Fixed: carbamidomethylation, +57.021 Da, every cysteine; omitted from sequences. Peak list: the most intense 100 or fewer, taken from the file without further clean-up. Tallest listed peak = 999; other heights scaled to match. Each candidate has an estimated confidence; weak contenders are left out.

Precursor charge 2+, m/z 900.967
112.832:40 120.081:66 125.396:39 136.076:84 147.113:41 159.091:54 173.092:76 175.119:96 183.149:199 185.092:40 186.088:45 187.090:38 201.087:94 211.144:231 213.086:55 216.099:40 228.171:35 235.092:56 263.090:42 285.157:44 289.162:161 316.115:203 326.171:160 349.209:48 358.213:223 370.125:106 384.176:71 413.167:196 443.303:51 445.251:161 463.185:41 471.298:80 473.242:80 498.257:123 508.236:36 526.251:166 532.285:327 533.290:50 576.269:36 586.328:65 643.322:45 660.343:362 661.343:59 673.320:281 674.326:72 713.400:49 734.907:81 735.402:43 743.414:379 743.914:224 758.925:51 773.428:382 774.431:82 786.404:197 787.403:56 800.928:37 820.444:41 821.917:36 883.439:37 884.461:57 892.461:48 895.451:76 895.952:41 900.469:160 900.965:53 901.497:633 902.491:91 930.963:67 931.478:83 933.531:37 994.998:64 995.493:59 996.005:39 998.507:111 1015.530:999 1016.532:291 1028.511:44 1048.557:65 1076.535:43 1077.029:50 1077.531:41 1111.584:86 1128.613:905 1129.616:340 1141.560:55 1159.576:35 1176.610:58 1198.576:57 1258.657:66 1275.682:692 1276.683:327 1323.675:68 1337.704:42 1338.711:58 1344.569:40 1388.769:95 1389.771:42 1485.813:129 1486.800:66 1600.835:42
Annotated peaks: 120.081: imm(F), 173.092: a2, 175.119: y1, 183.149: int PL-28, 185.092: int DP-28, 201.087: b2, 211.144: int PL, 213.086: int DP, 216.099: int QS, 289.162: y2, 316.115: b3, 326.171: int DPL, 358.213: int PLF, 413.167: b4, 445.251: y4, 471.298: int PLFL, 473.242: int DPLF, 498.257: a5, 508.236: b5-18, 526.251: b5, 532.285: y5, 533.290: y5 isotope, 643.322: y6-17, 660.343: y6, 661.343: y6 isotope, 673.320: b6, 674.326: b6 isotope, 713.400: int PLFLNQ, 734.907: y13-17^2+, 743.414: y13^2+, 743.914: y13^2+ isotope, 773.428: y7, 774.431: y7 isotope, 786.404: b7, 787.403: b7 isotope, 800.928: y14^2+, 884.461: y8-17, 892.461: parent-17^2+, 900.965: parent^2+, 998.507: y9-17, 1015.530: y9, 1016.532: y9 isotope, 1028.511: b9, 1111.584: y10-17, 1128.613: y10, 1129.616: y10 isotope, 1258.657: y11-17, 1275.682: y11, 1276.683: y11 isotope, 1388.769: y12, 1389.771: y12 isotope, 1485.813: y13, 1600.835: y14
Rank 1: AEDPLFLNQLQSGVNR
Assignment confidence: 99%
Chemical formula: C78H125N23O26
Monoisotopic mass: 1799.9166 Da
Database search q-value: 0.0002
Protein: Dynein heavy chain, cytosolic (DYNC1H1, F1NKL4)
Residues: 242-257
Species: Gallus gallus
Neutral mass: 1799.919 Da

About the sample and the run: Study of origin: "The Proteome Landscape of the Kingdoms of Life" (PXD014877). Conditions of this sample: organism: Gallus gallus; fraction: high-pH fraction 7. Proteolysis: trypsin. Tandem mass spectra were obtained on Q Exactive by means of HCD fragmentation.